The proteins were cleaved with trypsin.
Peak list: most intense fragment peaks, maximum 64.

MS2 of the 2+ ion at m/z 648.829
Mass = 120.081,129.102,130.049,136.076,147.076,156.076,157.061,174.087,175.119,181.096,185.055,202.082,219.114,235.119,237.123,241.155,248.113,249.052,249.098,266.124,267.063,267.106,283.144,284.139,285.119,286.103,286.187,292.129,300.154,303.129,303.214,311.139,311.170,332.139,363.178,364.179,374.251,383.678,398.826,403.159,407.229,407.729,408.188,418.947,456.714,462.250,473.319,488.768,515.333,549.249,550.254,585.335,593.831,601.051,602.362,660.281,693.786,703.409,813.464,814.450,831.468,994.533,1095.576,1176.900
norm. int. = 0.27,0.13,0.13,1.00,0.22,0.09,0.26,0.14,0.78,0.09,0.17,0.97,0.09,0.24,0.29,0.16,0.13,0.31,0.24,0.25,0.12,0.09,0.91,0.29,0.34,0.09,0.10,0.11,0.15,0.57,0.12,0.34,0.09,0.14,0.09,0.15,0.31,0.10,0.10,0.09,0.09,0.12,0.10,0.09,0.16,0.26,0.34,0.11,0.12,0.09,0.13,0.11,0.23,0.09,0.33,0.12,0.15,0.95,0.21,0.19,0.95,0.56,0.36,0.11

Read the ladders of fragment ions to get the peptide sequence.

Converting the precursor at m/z 648.829 (2+) to neutral mass gives 1295.643 Da.

The y ions, taken from the C-terminus, build up from water plus a proton (19.018):
y1 175.119: +156.101 = R
y2 303.214: +128.095 = K
y3 374.251: +71.037 = A
y4 473.319: +99.068 = V
y5 602.362: +129.043 = E
y6 703.409: +101.047 = T
y7 831.468: +128.059 = Q
y8 994.533: +163.065 = Y
y9 1095.576: +101.043 = T
Beyond the last y ion, up to the whole peptide (MH+): 201.07 = perhaps N + S (order unknown)

b fragments, read from the N-terminus, starting with one proton (1.007):
b2 202.082: +201.075 = perhaps N + S (order unknown)
b3 303.129: +101.047 = T

Together the steps give [201.075]TYQTEVAKR, with each open stretch written as its mass.

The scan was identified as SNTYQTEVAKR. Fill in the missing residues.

The gap of 201.075 is SN, calculated 201.075.
Its calculated mass is 1295.647 Da, and the precursor gives 1295.643.

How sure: confident, 99%
Peak annotations:
175.119	y1
303.214	y2
374.251	y3
473.319	y4
602.362	y5
703.409	y6
831.468	y7
994.533	y8
1095.576	y9
202.082	b2
303.129	b3
286.187	y2-NH3
585.335	y5-NH3
813.464	y7-H2O
407.229	y7-H2O 2+
407.729	y7-NH3 2+
488.768	y8-H2O 2+
185.055	b2-NH3
285.119	b3-H2O
286.103	b3-NH3
174.087	a2
292.129	YQ internal
300.154	EVA internal
136.076	immonium Y